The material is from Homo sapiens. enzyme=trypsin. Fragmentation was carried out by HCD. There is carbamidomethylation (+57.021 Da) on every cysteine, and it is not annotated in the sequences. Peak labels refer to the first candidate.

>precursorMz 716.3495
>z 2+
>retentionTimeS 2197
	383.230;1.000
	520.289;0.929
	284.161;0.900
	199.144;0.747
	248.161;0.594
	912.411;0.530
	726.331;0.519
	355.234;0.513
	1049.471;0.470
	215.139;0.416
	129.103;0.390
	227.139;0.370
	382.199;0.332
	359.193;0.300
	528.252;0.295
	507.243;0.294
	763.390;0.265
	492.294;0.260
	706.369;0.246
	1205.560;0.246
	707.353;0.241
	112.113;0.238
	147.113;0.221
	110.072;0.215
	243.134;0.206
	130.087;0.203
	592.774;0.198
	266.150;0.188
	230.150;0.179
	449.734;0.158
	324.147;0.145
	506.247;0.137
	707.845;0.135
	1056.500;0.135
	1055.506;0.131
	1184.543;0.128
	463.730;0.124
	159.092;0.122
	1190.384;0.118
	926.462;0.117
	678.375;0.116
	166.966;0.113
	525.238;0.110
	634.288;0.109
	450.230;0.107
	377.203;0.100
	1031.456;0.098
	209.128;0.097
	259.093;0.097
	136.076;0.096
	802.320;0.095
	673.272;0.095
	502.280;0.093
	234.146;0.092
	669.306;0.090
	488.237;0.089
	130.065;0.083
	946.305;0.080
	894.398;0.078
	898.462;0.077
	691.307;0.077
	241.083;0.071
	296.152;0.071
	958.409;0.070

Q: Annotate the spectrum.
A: imm. H 110.072, y1-H2O 129.103, y1-NH3 130.087, imm. Y 136.076, y1 147.113, imm. W 159.092, a2 199.144, b2-H2O 209.128, b2 227.139, y2-H2O 230.150, int(EE-H2O) 241.083, y2 248.161, int(EE) 259.093, b3-H2O 266.150, b3 284.161, int(HW-CO) 296.152, int(HW) 324.147, a4 355.234, y3-H2O 359.193, y3 377.203, b7^2+ 382.199, b4 383.230, b8^2+ 463.730, y4-H2O 488.237, a5 492.294, b5-H2O 502.280, y4 506.247, b5 520.289, y8^2+ 525.238, b9^2+ 528.252, b10^2+ 592.774, b11-H2O^2+ 634.288, y5 669.306, a6 678.375, b6 706.369, y6 726.331, b7 763.390, y7-H2O 894.398, a8 898.462, y7 912.411, b8 926.462, y8-H2O 1031.456, y8 1049.471, b10 1184.543, y10 1205.560

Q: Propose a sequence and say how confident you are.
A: (ac)-IAGVHWGYEETK [secure]

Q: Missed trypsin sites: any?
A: No, none.